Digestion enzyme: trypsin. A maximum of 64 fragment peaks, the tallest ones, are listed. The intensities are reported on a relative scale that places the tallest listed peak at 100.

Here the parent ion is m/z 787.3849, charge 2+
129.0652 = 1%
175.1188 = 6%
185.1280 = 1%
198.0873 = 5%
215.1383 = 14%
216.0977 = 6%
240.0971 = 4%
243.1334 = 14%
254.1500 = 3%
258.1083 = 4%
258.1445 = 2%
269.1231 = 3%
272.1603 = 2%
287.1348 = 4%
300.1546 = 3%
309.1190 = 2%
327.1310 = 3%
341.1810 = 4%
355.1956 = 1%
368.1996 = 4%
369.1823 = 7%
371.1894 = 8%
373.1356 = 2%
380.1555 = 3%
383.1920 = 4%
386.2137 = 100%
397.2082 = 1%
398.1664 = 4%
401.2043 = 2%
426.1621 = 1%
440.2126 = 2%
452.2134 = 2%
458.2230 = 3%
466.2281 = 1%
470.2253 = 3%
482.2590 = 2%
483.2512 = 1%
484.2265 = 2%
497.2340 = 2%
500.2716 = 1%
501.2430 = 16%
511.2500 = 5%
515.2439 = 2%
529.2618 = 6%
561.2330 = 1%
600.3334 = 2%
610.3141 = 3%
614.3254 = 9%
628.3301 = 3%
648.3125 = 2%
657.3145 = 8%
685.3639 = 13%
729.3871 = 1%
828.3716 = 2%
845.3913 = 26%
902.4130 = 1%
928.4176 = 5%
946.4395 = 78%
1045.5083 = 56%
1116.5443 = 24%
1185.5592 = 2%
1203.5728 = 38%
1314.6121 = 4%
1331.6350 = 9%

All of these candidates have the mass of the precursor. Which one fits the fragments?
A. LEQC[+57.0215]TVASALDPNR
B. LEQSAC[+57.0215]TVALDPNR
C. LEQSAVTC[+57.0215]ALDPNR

(C)
b and y ions with a match: 9 for A, 13 for B and 16 for C.

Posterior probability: 99%
Fragment matches: 175.12 = y(1), 185.13 = AL internal, 198.09 = QS-H2O internal, 215.14 = a(2), 216.10 = QS internal, 240.10 = EQ-H2O internal, 243.13 = b(2), 254.15 = AVT-H2O internal, 258.11 = EQ internal, 258.14 = SAV internal, 269.12 = QSA-H2O internal, 272.16 = AVT internal, 287.13 = QSA internal, 300.15 = ALD internal, 327.13 = DPN internal, 371.19 = b(3), 386.21 = y(3), 397.21 = ALDP internal, 440.21 = b(4)-H2O, 458.22 = b(4), 501.24 = y(4), 511.25 = b(5)-H2O, 529.26 = b(5), 600.33 = a(6), 610.31 = b(6)-H2O, 614.33 = y(5), 628.33 = b(6), 657.31 = y(12)-H2O²⁺, 685.36 = y(6), 828.37 = y(7)-NH3, 845.39 = y(7), 946.44 = y(8), 1045.51 = y(9), 1116.54 = y(10), 1185.56 = y(11)-H2O, 1203.57 = y(11), 1314.61 = y(12)-NH3, 1331.64 = y(12)